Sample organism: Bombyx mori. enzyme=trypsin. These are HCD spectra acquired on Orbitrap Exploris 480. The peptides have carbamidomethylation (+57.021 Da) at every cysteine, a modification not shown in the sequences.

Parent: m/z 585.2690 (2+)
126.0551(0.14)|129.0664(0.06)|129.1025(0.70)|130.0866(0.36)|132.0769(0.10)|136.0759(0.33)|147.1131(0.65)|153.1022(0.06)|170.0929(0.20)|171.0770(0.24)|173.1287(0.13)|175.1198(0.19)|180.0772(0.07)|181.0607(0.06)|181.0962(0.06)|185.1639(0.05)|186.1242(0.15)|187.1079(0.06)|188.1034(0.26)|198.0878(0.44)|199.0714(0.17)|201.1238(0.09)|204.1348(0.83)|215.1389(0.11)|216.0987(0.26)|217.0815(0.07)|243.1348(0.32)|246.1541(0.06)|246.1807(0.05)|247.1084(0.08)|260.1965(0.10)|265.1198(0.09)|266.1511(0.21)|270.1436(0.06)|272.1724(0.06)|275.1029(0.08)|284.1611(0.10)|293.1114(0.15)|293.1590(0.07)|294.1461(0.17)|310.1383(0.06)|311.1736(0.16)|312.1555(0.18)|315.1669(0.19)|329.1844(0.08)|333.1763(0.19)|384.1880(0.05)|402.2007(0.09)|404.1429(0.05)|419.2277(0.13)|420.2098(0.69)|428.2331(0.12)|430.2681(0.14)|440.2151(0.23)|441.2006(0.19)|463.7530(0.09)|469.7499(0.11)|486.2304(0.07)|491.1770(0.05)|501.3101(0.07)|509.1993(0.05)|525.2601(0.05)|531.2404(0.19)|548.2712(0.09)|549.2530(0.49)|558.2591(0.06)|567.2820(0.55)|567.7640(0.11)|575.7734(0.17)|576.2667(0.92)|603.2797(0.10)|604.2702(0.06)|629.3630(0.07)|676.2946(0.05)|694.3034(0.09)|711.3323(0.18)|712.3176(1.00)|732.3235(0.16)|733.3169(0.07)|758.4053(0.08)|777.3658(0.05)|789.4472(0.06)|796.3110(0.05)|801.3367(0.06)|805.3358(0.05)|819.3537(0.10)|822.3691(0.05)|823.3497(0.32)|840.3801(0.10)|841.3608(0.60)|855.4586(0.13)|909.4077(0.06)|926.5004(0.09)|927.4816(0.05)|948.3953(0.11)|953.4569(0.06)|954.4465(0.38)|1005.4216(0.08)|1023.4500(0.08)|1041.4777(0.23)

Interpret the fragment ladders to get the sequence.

From precursor m/z 585.2690 and charge 2+, the neutral mass comes to 1168.523 Da.

With water plus a proton (19.018) as the starting point, the y ladder from the C-terminus reads:
y1 147.1131: +128.0953 = K
y2 204.1348: +57.0217 = G
y3 333.1763: +129.0415 = possibly E
y4 420.2098: +87.0335 = S
y5 549.2530: +129.0432 = E
y6 712.3176: +163.0646 = Y
y7 841.3608: +129.0432 = E
y8 954.4465: +113.0857 = L/I
y9 1041.4777: +87.0312 = S
Delta mass, final y ion to intact peptide (MH+): 128.05 = Q

b series read N-terminus first; origin at a proton (1.007):
b2 216.0987: +215.0914 = possibly N + T, or Q + S (order not shown)
b3 329.1844: +113.0857 = L/I

Combined: QSLEYES(129.0415 Da)GK. These steps give only the mass of each gap. L is written for L/I.

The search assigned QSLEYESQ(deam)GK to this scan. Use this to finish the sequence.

Q(deam) weighs 129.043, for the gap of 129.0415.
The whole peptide comes to 1168.525 Da, against 1168.523 measured.

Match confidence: high, 99%
Peak assignments: y1-H2O (129.10); y1-NH3 (130.09); imm Y (136.08); y1 (147.11); int SL-CO (173.13); y2-H2O (186.12); y2-NH3 (187.11); a2 (188.10); b2-H2O (198.09); b2-NH3 (199.07); int SL (201.12); y2 (204.13); int LE-CO (215.14); b2 (216.10); int ES (217.08); int LE (243.13); b3-H2O (311.17); b3-NH3 (312.16); y3-H2O (315.17); b3 (329.18); y3 (333.18); y4-H2O (402.20); y4 (420.21); b4-H2O (440.22); b4-NH3 (441.20); y5-H2O (531.24); y5 (549.25); parent-H2O^2+ (576.27); b5-H2O (603.28); y6-H2O (694.30); y6 (712.32); b6-H2O (732.32); b7-H2O (819.35); y7-H2O (823.35); y7 (841.36); b8-H2O (948.40); y8 (954.45); b9-H2O (1005.42); y9 (1041.48)